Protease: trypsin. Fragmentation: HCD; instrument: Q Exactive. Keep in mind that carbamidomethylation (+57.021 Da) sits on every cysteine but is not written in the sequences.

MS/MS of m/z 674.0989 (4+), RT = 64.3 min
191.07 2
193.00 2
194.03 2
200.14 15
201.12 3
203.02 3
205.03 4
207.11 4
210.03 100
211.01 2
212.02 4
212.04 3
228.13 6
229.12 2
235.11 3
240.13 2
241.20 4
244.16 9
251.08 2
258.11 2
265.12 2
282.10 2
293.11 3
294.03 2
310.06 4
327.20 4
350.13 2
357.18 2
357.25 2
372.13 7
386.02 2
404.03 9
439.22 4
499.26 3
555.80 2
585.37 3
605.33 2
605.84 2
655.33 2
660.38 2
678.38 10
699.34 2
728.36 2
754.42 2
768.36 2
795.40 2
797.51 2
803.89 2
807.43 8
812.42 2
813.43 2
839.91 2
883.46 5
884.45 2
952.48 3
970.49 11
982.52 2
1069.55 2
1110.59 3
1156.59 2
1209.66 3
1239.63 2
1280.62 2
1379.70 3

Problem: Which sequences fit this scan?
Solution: NIVEQAAIRDVQEASVYEGYTLPK (0.99)

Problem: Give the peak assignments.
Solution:
| m/z | ion |
|---|---|
| 244.16 | y2 |
| 357.25 | y3 |
| 678.38 | y6 |
| 807.43 | y7 |
| 970.49 | y8 |
| 1069.55 | y9 |
| 1156.59 | y10 |
| 228.13 | b2 |
| 327.20 | b3 |
| 1110.59 | b10 |
| 555.80 | b10^2 |
| 1209.66 | b11 |
| 605.33 | b11^2 |
| 952.48 | y8-H2O |
| 439.22 | b4-NH3 |
| 200.14 | a2 |
| 350.13 | internal YEG |
| 357.18 | internal VEQ |
| 499.26 | internal RDVQ |

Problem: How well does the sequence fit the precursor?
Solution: The calculated m/z comes out at 674.1000, for an error of -1.6 ppm.

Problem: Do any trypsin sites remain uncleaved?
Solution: Missed sites: 1, after R9.

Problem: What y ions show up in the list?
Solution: y2, y3, y6, y7, y8, y9 and y10.

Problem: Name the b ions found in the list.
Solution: b2, b3, b10 and b11.